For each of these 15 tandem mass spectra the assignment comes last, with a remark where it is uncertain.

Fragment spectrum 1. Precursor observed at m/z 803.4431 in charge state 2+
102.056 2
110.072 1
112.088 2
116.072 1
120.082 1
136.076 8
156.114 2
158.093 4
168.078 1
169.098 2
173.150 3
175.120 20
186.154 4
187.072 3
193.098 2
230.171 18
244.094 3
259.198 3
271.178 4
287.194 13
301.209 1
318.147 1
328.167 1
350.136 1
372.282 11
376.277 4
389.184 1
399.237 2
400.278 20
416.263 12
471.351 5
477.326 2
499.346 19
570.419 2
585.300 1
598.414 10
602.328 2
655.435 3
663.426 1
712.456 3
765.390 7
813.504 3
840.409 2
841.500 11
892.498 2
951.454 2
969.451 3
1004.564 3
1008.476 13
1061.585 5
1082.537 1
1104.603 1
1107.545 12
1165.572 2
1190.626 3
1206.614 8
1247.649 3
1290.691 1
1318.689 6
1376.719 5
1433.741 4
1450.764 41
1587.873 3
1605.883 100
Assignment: (+229.16)-GLVVGGEYGEGALR (99%)
Chemical formula: C68[13C]4H117N18[15N]O22; Error: -0.5 ppm; Explained intensity: 79%; Bond coverage: 13 of 13; Protein: Ysc84 actin-binding domain-containing protein (H16_A0495, Q0KEC6); Specificity: one end was not made by the enzyme
Interpreted peaks: 175.120 -> y1, 416.263 -> y4, 602.328 -> y6, 765.390 -> y7, 951.454 -> y9, 1008.476 -> y10, 1107.545 -> y11, 1206.614 -> y12, 287.194 -> b1, 400.278 -> b2, 499.346 -> b3, 598.414 -> b4, 655.435 -> b5, 712.456 -> b6, 841.500 -> b7, 1004.564 -> b8, 1061.585 -> b9, 1190.626 -> b10, 1247.649 -> b11, 1318.689 -> b12, 158.093 -> y1-NH3, 271.178 -> y2-NH3, 399.237 -> y4-NH3, 585.300 -> y6-NH3, 259.198 -> a1, 372.282 -> a2, 471.351 -> a3, 570.419 -> a4, 813.504 -> a7, 1290.691 -> a12, 1605.883 -> p, 187.072 -> int GE, 244.094 -> int GGE, 350.136 -> int GEY, 102.056 -> immonium E, 112.088 -> immonium R-NH3, 136.076 -> immonium Y, 230.171 -> cleaved tag

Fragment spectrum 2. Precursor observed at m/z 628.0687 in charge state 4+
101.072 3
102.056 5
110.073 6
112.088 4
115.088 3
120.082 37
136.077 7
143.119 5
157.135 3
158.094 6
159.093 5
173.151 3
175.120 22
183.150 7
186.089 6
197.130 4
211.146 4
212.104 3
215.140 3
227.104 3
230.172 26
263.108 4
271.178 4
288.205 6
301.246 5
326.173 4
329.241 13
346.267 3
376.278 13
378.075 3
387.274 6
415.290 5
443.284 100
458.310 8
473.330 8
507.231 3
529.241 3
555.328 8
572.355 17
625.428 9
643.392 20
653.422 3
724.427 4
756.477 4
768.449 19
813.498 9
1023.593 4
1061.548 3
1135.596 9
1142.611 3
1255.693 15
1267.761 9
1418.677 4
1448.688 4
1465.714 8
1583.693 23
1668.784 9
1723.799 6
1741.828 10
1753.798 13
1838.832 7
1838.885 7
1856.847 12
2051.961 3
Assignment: (+229.16)-VNPIDFENSEGNLGLANAVLR + a calcium ion in place of two protons (+37.947 Da) (site open) (90%)
Protein: Adenylosuccinate lyase (purB, Q0K722)
Interpreted peaks: 175.120 -> y1, 288.205 -> y2, 387.274 -> y3, 458.310 -> y4, 572.355 -> y5, 643.392 -> y6, 756.477 -> y7, 813.498 -> y8, 1465.714 -> y14, 1741.828 -> y16, 1856.847 -> y17, 329.241 -> b1, 443.284 -> b2, 653.422 -> b4, 768.449 -> b5, 1583.693 -> b12, 1753.798 -> b14, 2051.961 -> b17, 158.094 -> y1-NH3, 271.178 -> y2-NH3, 555.328 -> y5-NH3, 1023.593 -> y10-NH3, 1448.688 -> y14-NH3, 1838.832 -> y17-H2O, 301.246 -> a1, 415.290 -> a2, 625.428 -> a4, 183.150 -> int PI-CO, 186.089 -> int AN, 211.146 -> int PI, 212.104 -> int NP, 326.173 -> int PID, 102.056 -> immonium E, 112.088 -> immonium R-NH3, 120.082 -> immonium F, 230.172 -> cleaved tag

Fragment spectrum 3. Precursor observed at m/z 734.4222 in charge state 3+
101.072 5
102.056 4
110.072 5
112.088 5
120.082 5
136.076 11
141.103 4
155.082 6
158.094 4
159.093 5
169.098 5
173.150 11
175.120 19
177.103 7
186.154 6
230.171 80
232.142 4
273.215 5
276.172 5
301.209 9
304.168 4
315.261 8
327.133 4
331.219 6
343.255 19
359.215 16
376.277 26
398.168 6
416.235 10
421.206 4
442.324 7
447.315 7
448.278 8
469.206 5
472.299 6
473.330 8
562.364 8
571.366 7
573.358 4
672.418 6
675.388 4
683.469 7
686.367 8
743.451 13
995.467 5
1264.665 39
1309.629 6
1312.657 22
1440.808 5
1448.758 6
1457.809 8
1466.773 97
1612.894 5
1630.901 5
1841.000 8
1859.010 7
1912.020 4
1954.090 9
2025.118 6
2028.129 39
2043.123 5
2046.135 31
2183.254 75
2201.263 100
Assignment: (+229.16)-LVETAP(+15.99)GVSREEIQAK(+229.16) (30%)
Interpreted peaks: 376.277 -> y1, 447.315 -> y2, 1630.901 -> y13, 1859.010 -> y15, 343.255 -> b1, 442.324 -> b2, 571.366 -> b3, 672.418 -> b4, 743.451 -> b5, 1440.808 -> y11-H2O, 1612.894 -> y13-H2O, 1841.000 -> y15-H2O, 315.261 -> a1, 2201.263 -> p, 101.072 -> immonium Q, 102.056 -> immonium E, 112.088 -> immonium R-NH3, 230.171 -> cleaved tag

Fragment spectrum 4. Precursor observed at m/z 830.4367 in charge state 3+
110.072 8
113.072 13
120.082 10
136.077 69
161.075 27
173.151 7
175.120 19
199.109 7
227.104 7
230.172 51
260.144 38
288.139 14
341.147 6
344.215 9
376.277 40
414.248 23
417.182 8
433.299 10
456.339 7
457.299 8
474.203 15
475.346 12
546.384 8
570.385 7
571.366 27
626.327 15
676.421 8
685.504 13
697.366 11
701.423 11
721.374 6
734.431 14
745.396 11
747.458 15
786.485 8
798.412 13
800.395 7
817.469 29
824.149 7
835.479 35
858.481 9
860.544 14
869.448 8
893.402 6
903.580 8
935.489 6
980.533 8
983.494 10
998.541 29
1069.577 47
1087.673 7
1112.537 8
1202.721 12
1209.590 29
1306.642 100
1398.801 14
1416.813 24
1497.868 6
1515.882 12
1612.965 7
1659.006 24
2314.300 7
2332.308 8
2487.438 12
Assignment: (+229.16)-LIDYTYAIPPENATAPDAARP at M+1 (99%)
Chemical formula: C110[13C]4H175N26[15N]O35; Explained intensity: 52%; Bond coverage: 15 of 20; Protein: GNAT family N-acetyltransferase (H16_A1458, Q0KBM8)
Interpreted peaks: 414.248 -> y4, 626.327 -> y6, 697.366 -> y7, 798.412 -> y8, 869.448 -> y9, 983.494 -> y10, 1112.537 -> y11, 1209.590 -> y12, 1306.642 -> y13, 456.339 -> b2, 571.366 -> b3, 734.431 -> b4, 835.479 -> b5, 998.541 -> b6, 1069.577 -> b7, 817.469 -> b5-H2O, 980.533 -> b6-H2O, 199.109 -> int PE-CO, 227.104 -> int PE, 341.147 -> int PEN, 136.077 -> immonium Y, 230.172 -> cleaved tag

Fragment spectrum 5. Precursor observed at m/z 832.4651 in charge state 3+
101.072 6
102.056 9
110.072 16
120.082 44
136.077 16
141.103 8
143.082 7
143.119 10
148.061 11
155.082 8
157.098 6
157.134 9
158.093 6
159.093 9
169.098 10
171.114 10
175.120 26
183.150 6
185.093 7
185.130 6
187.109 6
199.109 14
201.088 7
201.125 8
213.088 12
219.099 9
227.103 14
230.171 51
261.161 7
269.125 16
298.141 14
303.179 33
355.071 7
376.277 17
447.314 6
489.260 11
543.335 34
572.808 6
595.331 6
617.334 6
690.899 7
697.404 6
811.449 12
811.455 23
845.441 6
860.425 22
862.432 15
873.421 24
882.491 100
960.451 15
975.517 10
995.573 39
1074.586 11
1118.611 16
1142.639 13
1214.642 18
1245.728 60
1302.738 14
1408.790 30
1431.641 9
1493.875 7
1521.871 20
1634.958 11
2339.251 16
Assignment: (+229.16)-ELK(+229.16)FGPDYIIPTPFDQR at M+1 (70%)
Interpreted peaks: 175.120 -> y1, 303.179 -> y2, 860.425 -> y7, 1245.728 -> b7, 1408.790 -> b8, 1521.871 -> b9, 1634.958 -> b10, 158.093 -> y1-NH3, 1493.875 -> a9, 101.072 -> immonium Q, 102.056 -> immonium E, 120.082 -> immonium F, 136.077 -> immonium Y, 230.171 -> cleaved tag

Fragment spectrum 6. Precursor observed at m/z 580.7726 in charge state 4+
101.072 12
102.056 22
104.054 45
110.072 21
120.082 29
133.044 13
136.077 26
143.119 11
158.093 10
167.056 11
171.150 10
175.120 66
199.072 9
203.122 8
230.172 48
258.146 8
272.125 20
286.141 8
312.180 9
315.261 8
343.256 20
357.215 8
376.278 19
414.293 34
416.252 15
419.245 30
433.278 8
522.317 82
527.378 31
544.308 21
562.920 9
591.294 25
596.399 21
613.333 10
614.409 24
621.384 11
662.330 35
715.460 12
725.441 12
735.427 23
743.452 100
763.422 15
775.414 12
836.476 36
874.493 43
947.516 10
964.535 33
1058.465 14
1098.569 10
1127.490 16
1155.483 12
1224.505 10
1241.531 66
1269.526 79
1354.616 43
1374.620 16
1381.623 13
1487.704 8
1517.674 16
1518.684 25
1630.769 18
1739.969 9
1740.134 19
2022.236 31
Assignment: no peptide assigned

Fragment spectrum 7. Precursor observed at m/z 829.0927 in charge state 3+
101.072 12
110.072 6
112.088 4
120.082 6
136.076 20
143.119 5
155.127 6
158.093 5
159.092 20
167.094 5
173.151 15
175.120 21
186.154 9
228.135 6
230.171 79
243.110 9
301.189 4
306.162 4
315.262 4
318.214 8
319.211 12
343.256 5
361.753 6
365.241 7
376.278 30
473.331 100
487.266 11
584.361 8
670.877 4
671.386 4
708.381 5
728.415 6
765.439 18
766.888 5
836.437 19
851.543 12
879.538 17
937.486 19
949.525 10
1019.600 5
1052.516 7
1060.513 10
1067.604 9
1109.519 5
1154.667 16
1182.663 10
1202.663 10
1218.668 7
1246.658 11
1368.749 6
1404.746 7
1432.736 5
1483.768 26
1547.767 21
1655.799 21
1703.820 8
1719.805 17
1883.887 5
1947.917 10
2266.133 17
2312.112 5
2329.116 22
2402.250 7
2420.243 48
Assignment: (+229.16)-YK(+229.16)EM(+15.99)GYWDGDYEPK(+229.16) at M+1 (70%); alternatively (+229.16)-YK(+229.16)EMGYW(+15.99)DGDYEPK(+229.16) at M+1 (20%)
The fragments leave the site open.
Interpreted peaks (top candidate): 376.278 -> y1, 473.331 -> y2, 765.439 -> y4, 937.486 -> y6, 1052.516 -> y7, 879.538 -> b3, 1246.658 -> b6, 1432.736 -> b7, 1547.767 -> b8, 1719.805 -> b10, 584.361 -> y3-H2O, 1019.600 -> b5-CH4SO, 1182.663 -> b6-CH4SO, 1368.749 -> b7-CH4SO, 1483.768 -> b8-CH4SO, 1947.917 -> b12-CH4SO, 365.241 -> a1, 851.543 -> a3, 1218.668 -> a6, 1404.746 -> a7, 136.076 -> immonium Y, 159.092 -> immonium W, 230.171 -> cleaved tag

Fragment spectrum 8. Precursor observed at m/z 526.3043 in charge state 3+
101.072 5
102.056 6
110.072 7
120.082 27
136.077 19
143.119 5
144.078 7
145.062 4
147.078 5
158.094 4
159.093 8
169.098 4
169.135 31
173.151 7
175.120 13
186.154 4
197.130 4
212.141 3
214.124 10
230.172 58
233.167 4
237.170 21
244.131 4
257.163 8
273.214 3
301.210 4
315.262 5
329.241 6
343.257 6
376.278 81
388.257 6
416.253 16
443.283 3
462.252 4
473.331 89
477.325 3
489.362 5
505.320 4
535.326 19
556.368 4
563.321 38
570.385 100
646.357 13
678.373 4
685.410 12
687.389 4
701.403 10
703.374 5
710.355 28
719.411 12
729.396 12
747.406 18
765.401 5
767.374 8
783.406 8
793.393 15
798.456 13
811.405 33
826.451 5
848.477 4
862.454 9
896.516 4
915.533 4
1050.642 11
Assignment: (+229.16)-WFM(+15.99)TPVPPK(+229.16) (99%)
Chemical formula: C71[13C]8H119N13[15N]2O16S; Error: +1.4 ppm; Explained intensity: 68%; Bond coverage: 7 of 8; Protein: ABC-type transporter, periplasmic component: PAAT family (H16_A0472, Q0KEE9)
Interpreted peaks: 376.278 -> y1, 473.331 -> y2, 237.170 -> y2++, 570.385 -> y3, 416.253 -> b1, 563.321 -> b2, 710.355 -> b3, 811.405 -> b4, 646.357 -> b3-CH4SO, 747.406 -> b4-CH4SO, 793.393 -> b4-H2O, 388.257 -> a1, 535.326 -> a2, 783.406 -> a4, 169.135 -> int PV-CO, 197.130 -> int PV, 120.082 -> immonium F, 159.093 -> immonium W, 230.172 -> cleaved tag

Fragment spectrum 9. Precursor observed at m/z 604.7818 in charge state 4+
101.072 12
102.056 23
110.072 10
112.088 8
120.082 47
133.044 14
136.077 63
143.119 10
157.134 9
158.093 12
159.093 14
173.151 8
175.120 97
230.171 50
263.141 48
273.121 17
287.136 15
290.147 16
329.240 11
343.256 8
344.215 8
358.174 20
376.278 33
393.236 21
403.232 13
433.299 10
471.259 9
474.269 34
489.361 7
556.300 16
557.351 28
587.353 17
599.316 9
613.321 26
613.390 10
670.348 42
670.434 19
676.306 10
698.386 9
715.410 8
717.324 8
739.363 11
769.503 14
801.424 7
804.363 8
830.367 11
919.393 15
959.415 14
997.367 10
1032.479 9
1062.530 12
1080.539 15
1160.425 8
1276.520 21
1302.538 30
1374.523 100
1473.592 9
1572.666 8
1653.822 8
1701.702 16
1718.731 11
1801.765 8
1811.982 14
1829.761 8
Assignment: (+229.16)-YYGGC(+57.02)EYVDVVEQLAIDR with a calcium ion in place of two protons (+37.947 Da) (unlocalised) (90%)
Protein: Serine hydroxymethyltransferase (glyA, Q0K7W0)
Interpreted peaks: 175.120 -> y1, 290.147 -> y2, 403.232 -> y3, 474.269 -> y4, 587.353 -> y5, 715.410 -> y6, 393.236 -> b1, 556.300 -> b2, 613.321 -> b3, 670.348 -> b4, 830.367 -> b5, 959.415 -> b6, 1374.523 -> b9, 1473.592 -> b10, 1572.666 -> b11, 1701.702 -> b12, 1829.761 -> b13, 158.093 -> y1-NH3, 273.121 -> y2-NH3, 698.386 -> y6-NH3, 1801.765 -> a13, 263.141 -> int YV, 101.072 -> immonium Q, 102.056 -> immonium E, 112.088 -> immonium R-NH3, 133.044 -> immonium C(cam), 136.077 -> immonium Y, 230.171 -> cleaved tag

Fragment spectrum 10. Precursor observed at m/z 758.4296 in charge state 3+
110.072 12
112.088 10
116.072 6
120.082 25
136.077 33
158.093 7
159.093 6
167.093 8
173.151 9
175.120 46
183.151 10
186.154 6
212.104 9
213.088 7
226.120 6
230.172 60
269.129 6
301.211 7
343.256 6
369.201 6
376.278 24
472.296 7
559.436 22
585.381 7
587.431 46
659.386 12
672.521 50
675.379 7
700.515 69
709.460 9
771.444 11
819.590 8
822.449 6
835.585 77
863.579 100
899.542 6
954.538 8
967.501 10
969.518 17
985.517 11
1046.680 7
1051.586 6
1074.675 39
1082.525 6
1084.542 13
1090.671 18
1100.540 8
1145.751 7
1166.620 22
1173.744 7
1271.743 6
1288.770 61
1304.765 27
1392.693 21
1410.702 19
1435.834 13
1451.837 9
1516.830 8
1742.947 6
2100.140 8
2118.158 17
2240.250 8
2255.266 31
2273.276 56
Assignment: (+229.16)-K(+229.16)LYP(+15.99)NVDFYSGIVQR (60%)
Interpreted peaks: 175.120 -> y1, 659.386 -> y6, 822.449 -> y7, 969.518 -> y8, 1084.542 -> y9, 1410.702 -> y12, 587.431 -> b1, 700.515 -> b2, 863.579 -> b3, 1090.671 -> b5, 1304.765 -> b7, 1451.837 -> b8, 158.093 -> y1-NH3, 1392.693 -> y12-H2O, 559.436 -> a1, 672.521 -> a2, 835.585 -> a3, 2273.276 -> p, 112.088 -> immonium R-NH3, 120.082 -> immonium F, 136.077 -> immonium Y, 230.172 -> cleaved tag

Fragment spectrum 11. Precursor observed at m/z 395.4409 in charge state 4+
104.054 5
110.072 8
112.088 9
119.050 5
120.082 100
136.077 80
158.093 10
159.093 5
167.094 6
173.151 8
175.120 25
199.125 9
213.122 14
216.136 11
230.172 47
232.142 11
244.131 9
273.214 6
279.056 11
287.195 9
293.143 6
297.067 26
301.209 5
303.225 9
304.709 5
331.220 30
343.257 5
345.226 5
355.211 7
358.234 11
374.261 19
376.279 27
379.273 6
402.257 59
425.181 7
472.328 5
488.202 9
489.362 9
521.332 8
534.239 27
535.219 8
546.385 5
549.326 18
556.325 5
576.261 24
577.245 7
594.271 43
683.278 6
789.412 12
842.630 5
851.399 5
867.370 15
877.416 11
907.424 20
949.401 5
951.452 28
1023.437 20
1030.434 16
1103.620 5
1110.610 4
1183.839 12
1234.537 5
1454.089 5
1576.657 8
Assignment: (+229.16)-TAFYASDPNLGR plus a calcium ion in place of two protons (+37.947 Da), site not determined (90%)
Protein: Arginine biosynthesis bifunctional protein ArgJ (argJ, Q0K6N4)
Interpreted peaks: 175.120 -> y1, 232.142 -> y2, 345.226 -> y3, 556.325 -> y5, 867.370 -> y8, 1030.434 -> y9, 331.220 -> b1, 402.257 -> b2, 549.326 -> b3, 1023.437 -> b7, 1234.537 -> b9, 158.093 -> y1-NH3, 425.181 -> y8-H2O++, 303.225 -> a1, 374.261 -> a2, 521.332 -> a3, 112.088 -> immonium R-NH3, 120.082 -> immonium F, 136.077 -> immonium Y, 230.172 -> cleaved tag

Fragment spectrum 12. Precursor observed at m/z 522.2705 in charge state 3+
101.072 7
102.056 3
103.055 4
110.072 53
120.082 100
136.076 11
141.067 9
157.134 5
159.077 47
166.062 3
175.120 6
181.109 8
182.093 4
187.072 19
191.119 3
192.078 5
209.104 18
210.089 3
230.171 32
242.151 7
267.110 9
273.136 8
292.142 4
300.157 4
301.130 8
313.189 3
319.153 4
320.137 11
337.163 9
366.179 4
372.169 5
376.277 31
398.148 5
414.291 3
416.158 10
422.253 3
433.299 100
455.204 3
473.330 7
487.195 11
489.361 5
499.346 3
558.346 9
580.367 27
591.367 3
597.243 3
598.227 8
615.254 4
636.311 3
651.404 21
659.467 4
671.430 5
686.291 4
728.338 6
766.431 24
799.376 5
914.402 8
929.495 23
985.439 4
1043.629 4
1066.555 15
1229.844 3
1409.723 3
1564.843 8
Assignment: DAIQAHYDAFGK(+229.16) (99%)
Chemical formula: C68[13C]4H106N17[15N]O21; Error: +0.8 ppm; Explained intensity: 79%; Bond coverage: 9 of 11; Protein: DUF2059 domain-containing protein (H16_A0790, Q0KDI4)
Interpreted peaks: 376.277 -> y1, 433.299 -> y2, 580.367 -> y3, 651.404 -> y4, 766.431 -> y5, 929.495 -> y6, 1066.555 -> y7, 187.072 -> b2, 300.157 -> b3, 636.311 -> b6, 799.376 -> b7, 914.402 -> b8, 985.439 -> b9, 159.077 -> a2, 181.109 -> int AH-CO, 209.104 -> int AH, 242.151 -> int IQ, 273.136 -> int HY-CO, 301.130 -> int HY, 313.189 -> int AIQ, 337.163 -> int QAH, 372.169 -> int AHY, 416.158 -> int HYD, 487.195 -> int AHYD, 101.072 -> immonium Q, 110.072 -> immonium H, 120.082 -> immonium F, 136.076 -> immonium Y, 230.171 -> cleaved tag

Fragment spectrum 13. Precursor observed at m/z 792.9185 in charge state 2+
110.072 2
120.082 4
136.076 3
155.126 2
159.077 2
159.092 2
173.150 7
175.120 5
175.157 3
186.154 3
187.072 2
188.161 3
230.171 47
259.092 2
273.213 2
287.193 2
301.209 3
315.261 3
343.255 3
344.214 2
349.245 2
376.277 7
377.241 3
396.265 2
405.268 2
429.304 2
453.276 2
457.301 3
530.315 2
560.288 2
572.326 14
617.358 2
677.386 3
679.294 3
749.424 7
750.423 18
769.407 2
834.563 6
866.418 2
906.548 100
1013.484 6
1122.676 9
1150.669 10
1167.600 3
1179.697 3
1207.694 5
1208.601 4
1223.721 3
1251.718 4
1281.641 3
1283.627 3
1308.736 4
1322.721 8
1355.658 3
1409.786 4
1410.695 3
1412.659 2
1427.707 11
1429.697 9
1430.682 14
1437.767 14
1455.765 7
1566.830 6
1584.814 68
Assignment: (+229.16)-FGK(+229.16)DPFTGEE (98%)
Chemical formula: C67[13C]8H111N13[15N]2O22; Error: -0.8 ppm; Explained intensity: 44%; Bond coverage: 6 of 9; Protein: DNA-binding protein (H16_B1248, Q0K1T6); Specificity: one end was not made by the enzyme
Interpreted peaks: 679.294 -> y6, 1208.601 -> y9, 377.241 -> b1, 906.548 -> b4, 1150.669 -> b6, 1251.718 -> b7, 1308.736 -> b8, 1437.767 -> b9, 259.092 -> y2-H2O, 617.358 -> b7-H2O++, 349.245 -> a1, 1122.676 -> a6, 1223.721 -> a7, 1409.786 -> a9, 530.315 -> int GK(+229.16)D, 120.082 -> immonium F, 230.171 -> cleaved tag

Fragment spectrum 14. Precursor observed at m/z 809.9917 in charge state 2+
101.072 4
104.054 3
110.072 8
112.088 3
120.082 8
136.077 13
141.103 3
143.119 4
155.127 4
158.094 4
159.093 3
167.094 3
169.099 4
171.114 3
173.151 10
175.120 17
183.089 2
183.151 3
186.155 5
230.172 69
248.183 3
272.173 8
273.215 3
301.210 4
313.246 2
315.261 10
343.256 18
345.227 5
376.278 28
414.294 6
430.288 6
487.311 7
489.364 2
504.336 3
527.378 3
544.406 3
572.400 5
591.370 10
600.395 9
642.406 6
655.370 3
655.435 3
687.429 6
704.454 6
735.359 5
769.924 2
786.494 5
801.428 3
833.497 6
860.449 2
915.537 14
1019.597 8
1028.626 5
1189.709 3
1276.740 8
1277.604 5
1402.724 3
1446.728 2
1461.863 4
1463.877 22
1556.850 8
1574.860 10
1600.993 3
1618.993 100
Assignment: (+229.16)-LSGLSVQ(+0.98)ISQK(+229.16) (99%)
Chemical formula: C66[13C]8H129N15[15N]2O22; Error: -1.2 ppm; Explained intensity: 60%; Bond coverage: 10 of 10; Protein: Large ribosomal subunit protein bL9 (rplI, Q0K9E8)
Interpreted peaks: 376.278 -> y1, 504.336 -> y2, 591.370 -> y3, 704.454 -> y4, 833.497 -> y5, 1019.597 -> y7, 1189.709 -> y9, 1276.740 -> y10, 343.256 -> b1, 430.288 -> b2, 487.311 -> b3, 600.395 -> b4, 687.429 -> b5, 786.494 -> b6, 915.537 -> b7, 1028.626 -> b8, 315.261 -> a1, 572.400 -> a4, 1618.993 -> p, 101.072 -> immonium Q, 230.172 -> cleaved tag

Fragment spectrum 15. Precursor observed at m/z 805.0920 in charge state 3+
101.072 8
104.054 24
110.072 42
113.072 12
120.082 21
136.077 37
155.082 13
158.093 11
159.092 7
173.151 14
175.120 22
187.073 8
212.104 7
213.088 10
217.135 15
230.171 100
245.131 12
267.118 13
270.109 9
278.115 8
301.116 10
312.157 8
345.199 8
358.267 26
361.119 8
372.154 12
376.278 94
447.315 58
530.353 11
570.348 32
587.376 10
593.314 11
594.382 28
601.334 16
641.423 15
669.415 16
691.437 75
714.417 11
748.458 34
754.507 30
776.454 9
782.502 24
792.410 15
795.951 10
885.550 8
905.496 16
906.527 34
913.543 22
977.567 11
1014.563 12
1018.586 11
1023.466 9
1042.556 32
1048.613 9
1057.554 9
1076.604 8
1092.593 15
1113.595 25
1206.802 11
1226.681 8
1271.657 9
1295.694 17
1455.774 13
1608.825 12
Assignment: K(+229.16)PDVIMYGGMDATGGPFAK(+229.16) (80%); alternatively (+229.16)-KPDVIMYGGMDATGGPFAK(+229.16) (15%)
The fragments leave the site open.
Protein: ABC-type transporter, periplasmic component: HAAT family (livK2, Q0K7B6)
Interpreted peaks (top candidate): 376.278 -> y1, 447.315 -> y2, 594.382 -> y3, 691.437 -> y4, 748.458 -> y5, 906.527 -> y7, 977.567 -> y8, 1092.593 -> y9, 570.348 -> b3, 669.415 -> b4, 782.502 -> b5, 913.543 -> b6, 1076.604 -> b7, 358.267 -> y1-H2O, 641.423 -> a4, 754.507 -> a5, 885.550 -> a6, 1048.613 -> a7, 155.082 -> int GP, 187.073 -> int DA, 212.104 -> int GGP, 213.088 -> int PD, 245.131 -> int IM, 278.115 -> int YGG, 312.157 -> int PDV, 361.119 -> int GGMD, 104.054 -> immonium M, 120.082 -> immonium F, 136.077 -> immonium Y, 230.171 -> cleaved tag

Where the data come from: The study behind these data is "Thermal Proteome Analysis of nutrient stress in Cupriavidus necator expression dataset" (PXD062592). Organism of origin: Cupriavidus necator H16. Digestion of the proteins employed trypsin. Run on Q Exactive. The software merged each recognised isotope cluster into one peak at charge 1.